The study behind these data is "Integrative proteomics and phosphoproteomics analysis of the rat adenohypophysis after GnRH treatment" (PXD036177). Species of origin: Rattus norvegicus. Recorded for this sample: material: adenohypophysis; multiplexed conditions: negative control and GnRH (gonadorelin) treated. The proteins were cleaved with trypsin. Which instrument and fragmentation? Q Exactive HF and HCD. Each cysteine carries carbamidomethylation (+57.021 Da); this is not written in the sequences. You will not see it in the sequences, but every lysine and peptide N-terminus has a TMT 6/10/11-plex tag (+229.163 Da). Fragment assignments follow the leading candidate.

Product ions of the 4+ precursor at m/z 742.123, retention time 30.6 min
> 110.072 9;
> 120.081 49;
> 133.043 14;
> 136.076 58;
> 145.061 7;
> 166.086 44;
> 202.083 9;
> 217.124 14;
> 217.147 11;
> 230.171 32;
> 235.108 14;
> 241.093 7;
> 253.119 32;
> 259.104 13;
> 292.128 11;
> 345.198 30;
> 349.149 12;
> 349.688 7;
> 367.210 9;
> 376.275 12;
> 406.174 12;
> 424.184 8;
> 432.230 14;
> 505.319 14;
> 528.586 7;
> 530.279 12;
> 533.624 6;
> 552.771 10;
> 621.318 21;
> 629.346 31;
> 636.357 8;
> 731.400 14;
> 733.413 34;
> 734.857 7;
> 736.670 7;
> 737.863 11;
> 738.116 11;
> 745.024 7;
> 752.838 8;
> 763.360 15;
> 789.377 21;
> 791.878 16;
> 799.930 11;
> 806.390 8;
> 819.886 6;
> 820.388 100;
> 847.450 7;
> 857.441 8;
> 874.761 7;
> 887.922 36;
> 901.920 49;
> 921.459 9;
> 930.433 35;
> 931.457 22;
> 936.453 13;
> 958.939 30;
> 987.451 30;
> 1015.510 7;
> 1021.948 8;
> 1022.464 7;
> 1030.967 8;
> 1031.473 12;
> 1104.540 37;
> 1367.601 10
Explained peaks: y(1) at 376.28; y(2) at 505.32; y(3) at 636.36; y(4) at 733.41; y(4)^2 at 367.21; y(5) at 847.45; y(7) at 1104.54; y(7)^2 at 552.77; y(8)^2 at 731.40; y(9)^2 at 799.93; y(9)^3 at 533.62; y(10)^2 at 857.44; y(13)^2 at 1015.51; b(1) at 345.20; b(3) at 530.28; b(4) at 629.35; b(5) at 789.38; b(6) at 936.45; b(10) at 1367.60; b(11)^2 at 752.84; b(12)^2 at 931.46; b(12)^3 at 621.32; b(15)^3 at 745.02; prec-NH3^4 at 737.86; imm H at 110.07; imm F at 120.08; imm C(cam) at 133.04; whole tag at 230.17; prec-NH3^4 isotope at 738.12
Likeliest peptide: N(+0.98)GQVCFSTQDHKPCNPMEK (0.99)
Modified residues: deamidation on N1 | Monoisotopic mass: 2964.4501 Da | Bond coverage: 14 of 18 | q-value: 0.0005 | Measured neutral mass: 2964.463 Da